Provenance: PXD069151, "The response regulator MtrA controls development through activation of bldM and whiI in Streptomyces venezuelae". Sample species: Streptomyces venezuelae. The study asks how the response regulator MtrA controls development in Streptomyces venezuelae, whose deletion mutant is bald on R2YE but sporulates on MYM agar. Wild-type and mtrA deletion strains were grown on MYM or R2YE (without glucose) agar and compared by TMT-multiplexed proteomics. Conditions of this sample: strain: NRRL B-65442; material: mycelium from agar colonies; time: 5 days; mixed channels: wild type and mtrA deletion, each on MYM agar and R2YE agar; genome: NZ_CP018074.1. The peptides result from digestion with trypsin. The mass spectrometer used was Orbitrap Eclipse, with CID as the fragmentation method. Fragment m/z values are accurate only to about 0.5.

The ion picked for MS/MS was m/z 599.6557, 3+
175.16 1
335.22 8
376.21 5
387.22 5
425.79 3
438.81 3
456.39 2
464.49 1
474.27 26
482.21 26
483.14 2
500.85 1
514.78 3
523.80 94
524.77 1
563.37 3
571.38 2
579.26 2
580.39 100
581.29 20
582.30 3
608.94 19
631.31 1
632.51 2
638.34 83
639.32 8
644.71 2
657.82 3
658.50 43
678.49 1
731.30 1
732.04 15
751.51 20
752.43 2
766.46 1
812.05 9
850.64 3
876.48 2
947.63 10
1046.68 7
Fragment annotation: y2 at 335.22, y7++ at 425.79, b5++ at 438.81, b6++ at 474.27, y3 at 482.21, y3 isotope at 483.14, b7-H2O++ at 514.78, b7++ at 523.80, y4-H2O at 563.37, b8++ at 580.39, b9++ at 608.94, b3 at 632.51, y5 at 638.34, y5 isotope at 639.32, b10++ at 658.50, b11++ at 732.04, y6 at 751.51, y6 isotope at 752.43, b12++ at 812.05, y7 at 850.64, b6 at 947.63, b7 at 1046.68
Candidates, best first:
* (tmtpro)-VVEEDAVLGVFC(cam)R	0.99
PTMs: a TMTpro tag on the N-terminus and carbamidomethylation on C12
Chemical formula: C73[13C]7H130N18[15N]2O24S
Share of listed intensity explained: 90%
Bond coverage: 9 of 12
Organism: Streptomyces venezuelae
Neutral mass: 1795.945 Da
Order not fixed by the main ion series: V1-E3, E4-D5